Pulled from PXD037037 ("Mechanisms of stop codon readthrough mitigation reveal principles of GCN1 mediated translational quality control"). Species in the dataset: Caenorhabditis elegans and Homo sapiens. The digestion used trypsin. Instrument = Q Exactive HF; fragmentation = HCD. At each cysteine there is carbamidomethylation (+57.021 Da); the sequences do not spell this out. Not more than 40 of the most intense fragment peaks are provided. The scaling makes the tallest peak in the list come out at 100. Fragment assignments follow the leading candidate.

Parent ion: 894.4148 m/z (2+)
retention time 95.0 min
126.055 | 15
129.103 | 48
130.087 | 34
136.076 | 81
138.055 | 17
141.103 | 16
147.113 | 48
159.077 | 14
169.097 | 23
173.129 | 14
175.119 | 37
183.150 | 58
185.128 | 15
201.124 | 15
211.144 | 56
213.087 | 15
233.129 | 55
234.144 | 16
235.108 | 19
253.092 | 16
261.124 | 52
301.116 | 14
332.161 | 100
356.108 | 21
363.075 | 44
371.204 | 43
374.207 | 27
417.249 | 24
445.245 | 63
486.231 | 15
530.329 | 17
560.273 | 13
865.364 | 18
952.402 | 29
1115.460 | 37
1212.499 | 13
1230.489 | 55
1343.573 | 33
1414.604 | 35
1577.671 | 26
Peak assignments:
147.113 y1 +K
234.144 y2 +S
371.204 y3 +H
486.231 y4 +D
865.364 y7 +SYE
952.402 y8 +S
1115.460 y9 +Y
1230.489 y10 +D
1343.573 y11 +I
1414.604 y12 +A
1577.671 y13 +Y
211.144 b2 +LP
374.207 b3 +Y
445.245 b4 +A
129.103 y1-H2O
130.087 y1-NH3
183.150 a2
417.249 a4
185.128 int(AI)
233.129 int(PY-CO)
235.108 int(YA)
253.092 int(DH)
261.124 int(PY)
332.161 int(PYA)
560.273 int(PYAID)
136.076 imm. Y
Shortlist:
1. LPYAIDYSSYEDHSK | 0.99
Modifications: none
Mass error: +5.6 ppm
Intensity explained: 79%
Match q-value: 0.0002
Protein match: Cell death-related nuclease 6 (crn-6, P34508)
Organism: Caenorhabditis elegans
Measured neutral mass: 1786.815 Da